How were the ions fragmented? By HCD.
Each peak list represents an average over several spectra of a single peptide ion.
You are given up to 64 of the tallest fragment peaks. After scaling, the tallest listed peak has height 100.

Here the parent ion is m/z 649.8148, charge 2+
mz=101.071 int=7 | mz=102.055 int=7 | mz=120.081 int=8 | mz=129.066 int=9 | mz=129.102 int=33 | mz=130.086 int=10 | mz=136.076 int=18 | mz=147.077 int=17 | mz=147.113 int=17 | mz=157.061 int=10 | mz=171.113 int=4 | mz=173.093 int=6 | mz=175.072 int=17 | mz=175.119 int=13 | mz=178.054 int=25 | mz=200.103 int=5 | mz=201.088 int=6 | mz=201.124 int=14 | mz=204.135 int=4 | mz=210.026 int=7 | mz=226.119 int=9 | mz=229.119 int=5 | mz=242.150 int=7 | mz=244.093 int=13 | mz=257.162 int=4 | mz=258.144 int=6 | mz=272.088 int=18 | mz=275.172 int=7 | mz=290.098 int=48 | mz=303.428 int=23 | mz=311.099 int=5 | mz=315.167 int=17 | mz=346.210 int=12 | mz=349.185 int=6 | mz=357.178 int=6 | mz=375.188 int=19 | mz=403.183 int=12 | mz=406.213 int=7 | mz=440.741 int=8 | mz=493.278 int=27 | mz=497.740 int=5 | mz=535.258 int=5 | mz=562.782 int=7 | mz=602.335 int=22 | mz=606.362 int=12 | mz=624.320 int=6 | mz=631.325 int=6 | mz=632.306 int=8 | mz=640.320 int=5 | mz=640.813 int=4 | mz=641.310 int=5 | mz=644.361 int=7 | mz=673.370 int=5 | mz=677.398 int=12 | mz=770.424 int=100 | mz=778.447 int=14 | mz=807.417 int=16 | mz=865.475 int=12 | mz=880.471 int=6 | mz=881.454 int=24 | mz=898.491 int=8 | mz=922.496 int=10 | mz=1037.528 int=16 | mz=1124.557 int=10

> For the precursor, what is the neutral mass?
Neutral mass = 2 × (m/z − 1.00728) = 1297.615 Da.

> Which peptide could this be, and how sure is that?
SSSN(deam)GSTAIFAQK, probability 99%

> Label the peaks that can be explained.
101.071 immonium Q
120.081 immonium F
129.102 y1-H2O
130.086 y1-NH3
147.077 a2
147.113 y1
157.061 b2-H2O
175.072 b2
244.093 b3-H2O
257.162 y2-H2O
258.144 y2-NH3
272.088 internal SSN(deam)-H2O
275.172 y2
290.098 internal SSN(deam)
346.210 y3
493.278 y4
562.782 y11²⁺
606.362 y5
640.813 precursor-H2O²⁺
641.310 precursor-H2O²⁺ isotope
677.398 y6
778.447 y7
865.475 y8
922.496 y9
1037.528 y10
1124.557 y11

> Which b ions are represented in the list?
b2.